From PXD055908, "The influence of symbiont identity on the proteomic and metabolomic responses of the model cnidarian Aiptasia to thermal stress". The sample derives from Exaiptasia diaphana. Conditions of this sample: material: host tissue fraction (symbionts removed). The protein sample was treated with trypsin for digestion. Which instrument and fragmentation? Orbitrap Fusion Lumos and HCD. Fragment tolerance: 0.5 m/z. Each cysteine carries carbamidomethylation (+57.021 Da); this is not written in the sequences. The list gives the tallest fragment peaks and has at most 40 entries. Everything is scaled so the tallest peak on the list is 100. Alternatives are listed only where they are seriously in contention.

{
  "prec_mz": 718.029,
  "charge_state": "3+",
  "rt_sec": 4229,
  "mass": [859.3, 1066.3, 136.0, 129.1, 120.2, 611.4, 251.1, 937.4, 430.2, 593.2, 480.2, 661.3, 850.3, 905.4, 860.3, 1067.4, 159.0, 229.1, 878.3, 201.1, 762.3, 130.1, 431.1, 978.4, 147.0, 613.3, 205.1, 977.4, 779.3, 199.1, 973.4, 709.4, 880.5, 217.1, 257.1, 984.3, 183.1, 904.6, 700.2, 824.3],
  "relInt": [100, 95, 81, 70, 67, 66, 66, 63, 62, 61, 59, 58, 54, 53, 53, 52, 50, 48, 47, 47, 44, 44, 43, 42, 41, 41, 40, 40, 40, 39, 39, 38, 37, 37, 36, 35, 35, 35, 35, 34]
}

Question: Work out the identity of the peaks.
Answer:
  147.0 y1 +K
  661.3 y6
  762.3 y7 +T
  859.3 y8 +P
  973.4 y9 +N
  905.4 y16++
  480.2 b4
  593.2 b5 +I
  779.3 b6 +W
  850.3 b7 +A
  1066.3 b9 +TD
  129.1 y1-H2O
  159.0 W immonium
  860.3 y8 isotope
  1067.4 b9 isotope

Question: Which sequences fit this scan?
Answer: DNLHIWATDINPTAVENTK, 0.99

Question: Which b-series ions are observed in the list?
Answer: b4, b5, b6, b7 and b9.